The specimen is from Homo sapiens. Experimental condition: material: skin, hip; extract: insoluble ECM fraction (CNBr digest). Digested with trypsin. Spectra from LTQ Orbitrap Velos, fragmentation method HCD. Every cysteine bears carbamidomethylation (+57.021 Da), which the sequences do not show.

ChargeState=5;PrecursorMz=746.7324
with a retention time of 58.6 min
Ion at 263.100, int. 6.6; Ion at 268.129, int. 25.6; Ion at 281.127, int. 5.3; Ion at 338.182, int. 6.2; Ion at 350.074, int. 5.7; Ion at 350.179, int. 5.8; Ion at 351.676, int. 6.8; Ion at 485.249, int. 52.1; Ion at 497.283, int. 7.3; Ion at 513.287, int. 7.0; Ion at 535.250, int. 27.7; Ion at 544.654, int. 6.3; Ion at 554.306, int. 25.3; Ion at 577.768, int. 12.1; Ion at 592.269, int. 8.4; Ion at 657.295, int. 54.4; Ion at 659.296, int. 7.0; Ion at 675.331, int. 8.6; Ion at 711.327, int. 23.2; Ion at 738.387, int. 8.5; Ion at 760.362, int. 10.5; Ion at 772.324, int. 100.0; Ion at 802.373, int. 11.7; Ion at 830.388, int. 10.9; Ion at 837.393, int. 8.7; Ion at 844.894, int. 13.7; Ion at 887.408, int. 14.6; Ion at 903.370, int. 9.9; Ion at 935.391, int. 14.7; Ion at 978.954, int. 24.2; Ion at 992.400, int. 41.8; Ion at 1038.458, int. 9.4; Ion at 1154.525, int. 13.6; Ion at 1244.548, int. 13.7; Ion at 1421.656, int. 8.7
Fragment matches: 338.182 = y2, 485.249 = y3, 657.295 = y5, 772.324 = y6, 935.391 = y7, 992.400 = y8, 830.388 = b9, 887.408 = b10, 1154.525 = b13, 577.768 = b13^2, 1421.656 = b16, 711.327 = b16^2, 844.894 = b19^2, 263.100 = DF internal, 268.129 = GPP[+15.9949] internal, 535.250 = PP[+15.9949]GP[+15.9949]PG internal
Best hit: GPQGHQGPAGPP[+15.9949]GP[+15.9949]PGP[+15.9949]PGP[+15.9949]PGVSGGGYDFGYDGDFYR
ID confidence: 10%
Could also be: GPQGHQGPAGP[+15.9949]PGPP[+15.9949]GP[+15.9949]PGP[+15.9949]PGVSGGGYDFGYDGDFYR (10%); GPQGHQGPAGP[+15.9949]PGP[+15.9949]PGPP[+15.9949]GP[+15.9949]PGVSGGGYDFGYDGDFYR (10%); GPQGHQGPAGP[+15.9949]PGP[+15.9949]PGP[+15.9949]PGPP[+15.9949]GVSGGGYDFGYDGDFYR (10%); other (60%)
The site of the modification is ambiguous.
Precursor neutral mass: 3728.626 Da